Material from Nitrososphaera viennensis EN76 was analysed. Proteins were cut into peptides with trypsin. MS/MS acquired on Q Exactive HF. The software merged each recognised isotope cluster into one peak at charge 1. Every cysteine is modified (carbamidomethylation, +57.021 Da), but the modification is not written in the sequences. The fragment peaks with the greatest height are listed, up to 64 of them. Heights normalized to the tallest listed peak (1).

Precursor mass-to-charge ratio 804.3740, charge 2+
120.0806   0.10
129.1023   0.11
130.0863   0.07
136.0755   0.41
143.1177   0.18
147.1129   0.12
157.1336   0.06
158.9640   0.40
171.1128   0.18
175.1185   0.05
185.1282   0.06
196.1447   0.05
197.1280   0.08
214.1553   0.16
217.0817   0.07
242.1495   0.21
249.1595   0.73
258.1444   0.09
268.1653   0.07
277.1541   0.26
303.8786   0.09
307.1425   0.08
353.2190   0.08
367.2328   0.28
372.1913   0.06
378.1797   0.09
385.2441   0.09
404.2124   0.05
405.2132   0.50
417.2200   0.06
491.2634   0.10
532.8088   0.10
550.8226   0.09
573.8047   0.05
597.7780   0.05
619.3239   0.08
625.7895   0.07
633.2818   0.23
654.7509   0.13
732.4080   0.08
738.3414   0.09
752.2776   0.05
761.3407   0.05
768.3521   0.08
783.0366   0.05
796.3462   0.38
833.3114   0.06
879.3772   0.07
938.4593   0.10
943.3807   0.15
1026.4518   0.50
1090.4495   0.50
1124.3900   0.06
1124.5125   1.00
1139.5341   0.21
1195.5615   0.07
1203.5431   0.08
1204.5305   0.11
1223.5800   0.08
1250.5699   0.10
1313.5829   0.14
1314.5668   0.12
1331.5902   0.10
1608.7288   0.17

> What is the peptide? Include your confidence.
YIQIFM(ox)YGGDEQK - 0.99

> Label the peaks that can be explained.
  120.0806 imm(F)
  129.1023 y_1-H2O
  130.0863 y_1-NH3
  136.0755 imm(Y)
  147.1129 y_1
  214.1553 internal IQ-CO
  242.1495 internal IQ
  249.1595 a_2
  258.1444 y_2-NH3
  277.1541 b_2
  404.2124 y_3
  405.2132 b_3
  633.2818 y_6
  796.3462 y_7
  879.3772 y_8-CH4SO
  943.3807 y_8
  1026.4518 y_9-CH4SO
  1090.4495 y_9
  1139.5341 y_10-CH4SO
  1203.5431 y_10
  1204.5305 b_10
  1313.5829 y_11-H2O
  1314.5668 y_11-NH3
  1331.5902 y_11